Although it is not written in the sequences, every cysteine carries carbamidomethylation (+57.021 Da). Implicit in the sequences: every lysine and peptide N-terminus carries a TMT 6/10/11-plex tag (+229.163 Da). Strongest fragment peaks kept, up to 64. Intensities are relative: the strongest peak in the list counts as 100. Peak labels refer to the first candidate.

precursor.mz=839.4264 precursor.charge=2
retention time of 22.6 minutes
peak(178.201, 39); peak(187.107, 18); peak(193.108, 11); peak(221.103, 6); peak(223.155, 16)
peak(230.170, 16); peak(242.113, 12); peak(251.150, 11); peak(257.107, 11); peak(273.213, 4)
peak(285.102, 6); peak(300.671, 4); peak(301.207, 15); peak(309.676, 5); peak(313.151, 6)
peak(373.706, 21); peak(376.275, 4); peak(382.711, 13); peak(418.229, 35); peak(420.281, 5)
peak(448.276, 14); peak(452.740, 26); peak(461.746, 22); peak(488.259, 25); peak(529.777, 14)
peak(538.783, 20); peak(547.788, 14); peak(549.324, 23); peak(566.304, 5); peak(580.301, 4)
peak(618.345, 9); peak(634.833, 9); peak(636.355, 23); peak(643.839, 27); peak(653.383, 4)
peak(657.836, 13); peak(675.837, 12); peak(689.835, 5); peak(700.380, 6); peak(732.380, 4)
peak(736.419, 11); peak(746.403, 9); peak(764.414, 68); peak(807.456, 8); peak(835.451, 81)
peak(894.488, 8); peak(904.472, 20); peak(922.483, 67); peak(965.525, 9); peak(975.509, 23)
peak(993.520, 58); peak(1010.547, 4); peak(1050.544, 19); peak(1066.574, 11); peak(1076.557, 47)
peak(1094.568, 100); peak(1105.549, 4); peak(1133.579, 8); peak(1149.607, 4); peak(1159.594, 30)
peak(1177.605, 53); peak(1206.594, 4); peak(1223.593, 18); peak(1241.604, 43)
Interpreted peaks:
* 187.11 = y(2)
* 301.21 = b(1)
* 448.28 = b(2)
* 549.32 = b(3)
* 636.36 = b(4)
* 764.41 = b(5)
* 835.45 = b(6)
* 922.48 = b(7)
* 993.52 = b(8)
* 1094.57 = b(9)
* 1241.60 = b(10)
* 689.84 = b(11)++
* 618.35 = b(4)-H2O
* 746.40 = b(5)-H2O
* 904.47 = b(7)-H2O
* 975.51 = b(8)-H2O
* 1076.56 = b(9)-H2O
* 1177.61 = b(10)-CH4SO
* 1223.59 = b(10)-H2O
* 273.21 = a(1)
* 420.28 = a(2)
* 736.42 = a(5)
* 807.46 = a(6)
* 894.49 = a(7)
* 965.53 = a(8)
* 1066.57 = a(9)
* 223.16 = HL-CO internal
* 251.15 = HL internal
* 257.11 = M[Oxidation]H-CO internal
* 285.10 = M[Oxidation]H internal
* 230.17 = intact tag
Sequence: AFTSQASATM[Oxidation]HLPA
Est. probability: 99%
Formula: C70[13C]4H117N18[15N]O23S
Intensity explained: 65%
Bonds covered: 12 of 13
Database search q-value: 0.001
Protein: Fumarylacetoacetase (Fah, P35505)
Protein positions: 106-119
Protein's organism: Mus musculus
Precursor neutral mass: 1676.838 Da
Cleavage: one end was not made by the enzyme
Residues whose order the peaks leave open: P13-A14

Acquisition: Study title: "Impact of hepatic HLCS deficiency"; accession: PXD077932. Biological source: Mus musculus. enzyme=trypsin. Measured on Orbitrap Fusion Lumos (HCD).